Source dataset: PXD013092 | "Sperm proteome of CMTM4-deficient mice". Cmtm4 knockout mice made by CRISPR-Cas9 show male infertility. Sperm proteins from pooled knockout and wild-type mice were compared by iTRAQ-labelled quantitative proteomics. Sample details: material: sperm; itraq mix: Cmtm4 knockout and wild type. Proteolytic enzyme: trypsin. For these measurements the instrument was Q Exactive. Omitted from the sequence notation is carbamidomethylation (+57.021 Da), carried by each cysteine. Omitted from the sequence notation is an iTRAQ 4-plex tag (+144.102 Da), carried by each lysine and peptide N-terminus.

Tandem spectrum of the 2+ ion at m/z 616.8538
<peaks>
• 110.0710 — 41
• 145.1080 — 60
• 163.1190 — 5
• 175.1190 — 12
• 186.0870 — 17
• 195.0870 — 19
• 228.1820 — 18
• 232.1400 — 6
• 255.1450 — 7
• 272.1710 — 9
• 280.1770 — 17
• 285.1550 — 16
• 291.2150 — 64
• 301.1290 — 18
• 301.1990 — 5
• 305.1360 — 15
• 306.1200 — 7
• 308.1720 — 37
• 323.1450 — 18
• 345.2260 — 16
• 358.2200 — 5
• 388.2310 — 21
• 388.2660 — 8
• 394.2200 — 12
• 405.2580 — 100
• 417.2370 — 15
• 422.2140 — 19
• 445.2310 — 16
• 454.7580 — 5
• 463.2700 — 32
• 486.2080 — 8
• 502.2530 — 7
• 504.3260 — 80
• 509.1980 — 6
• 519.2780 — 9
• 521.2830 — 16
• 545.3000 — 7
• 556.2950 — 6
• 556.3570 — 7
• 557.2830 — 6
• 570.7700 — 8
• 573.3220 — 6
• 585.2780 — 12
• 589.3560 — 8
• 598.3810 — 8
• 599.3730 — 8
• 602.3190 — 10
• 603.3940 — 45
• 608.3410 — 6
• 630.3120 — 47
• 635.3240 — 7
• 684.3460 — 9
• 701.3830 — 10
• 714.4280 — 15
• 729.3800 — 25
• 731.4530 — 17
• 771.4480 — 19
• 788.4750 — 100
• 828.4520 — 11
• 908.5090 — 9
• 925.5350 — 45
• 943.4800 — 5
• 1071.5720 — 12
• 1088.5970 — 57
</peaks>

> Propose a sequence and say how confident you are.
YHGQVVNK
Assignment confidence: 99%
Alternatives: nothing close

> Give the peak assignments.
110.07 (H immonium), 145.11 (whole tag), 186.09 (int. GQ), 195.09 (int. HG), 280.18 (a1), 285.16 (int. GQV), 291.22 (y1), 308.17 (b1), 323.15 (int. HGQ), 388.23 (y2-NH3), 405.26 (y2), 417.24 (a2), 422.21 (int. HGQV), 445.23 (b2), 454.76 (y7-NH3²⁺), 463.27 (y7²⁺), 502.25 (b3), 504.33 (y3), 602.32 (a4), 603.39 (y4), 608.34 (precursor-NH3²⁺), 630.31 (b4), 701.38 (a5), 714.43 (y5-NH3), 729.38 (b5), 731.45 (y5), 771.45 (y6-NH3), 788.48 (y6), 828.45 (b6), 908.51 (y7-NH3), 925.54 (y7)

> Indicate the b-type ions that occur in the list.
b1, b2, b3, b4, b5 and b6.